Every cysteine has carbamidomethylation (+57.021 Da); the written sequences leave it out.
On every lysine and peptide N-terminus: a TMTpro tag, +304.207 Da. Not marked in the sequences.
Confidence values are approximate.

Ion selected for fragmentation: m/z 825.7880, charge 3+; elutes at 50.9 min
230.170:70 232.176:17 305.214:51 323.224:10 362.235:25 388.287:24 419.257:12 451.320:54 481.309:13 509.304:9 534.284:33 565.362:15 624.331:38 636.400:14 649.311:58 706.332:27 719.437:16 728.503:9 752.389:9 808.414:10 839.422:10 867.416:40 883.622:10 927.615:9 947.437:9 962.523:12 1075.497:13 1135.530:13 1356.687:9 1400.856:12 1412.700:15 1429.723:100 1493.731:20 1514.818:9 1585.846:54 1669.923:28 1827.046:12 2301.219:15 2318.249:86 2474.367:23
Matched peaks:
y1: 451.320
y2: 883.622
y7: 1400.856
y12: 1827.046
b1: 419.257
b2: 534.284
b3: 649.311
b4: 706.332
b7: 947.437
b8: 1075.497
whole tag: 305.214
Proposed peptide: NDDGPSGQTSESLKK
Estimated confidence: very high, 99%
Modifications: only the fixed ones
Molecular formula: C86[13C]21H178N22[15N]6O37
Calculated mass: 2474.3434 Da
Precursor error: -0.5 ppm
Cleavages seen: 8 of 14
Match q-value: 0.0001
Taxon: Mus musculus
Precursor neutral mass: 2474.342 Da
Residues whose order the peaks leave open: P5-G7, T9-L13

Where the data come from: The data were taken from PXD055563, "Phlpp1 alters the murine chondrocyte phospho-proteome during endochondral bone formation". The sample comes from Mus musculus. The sample: material: chondrocytes; extract: total protein (unenriched); fraction: 12. Peptides were produced with trypsin as the protease. Data acquired on Orbitrap Fusion Lumos.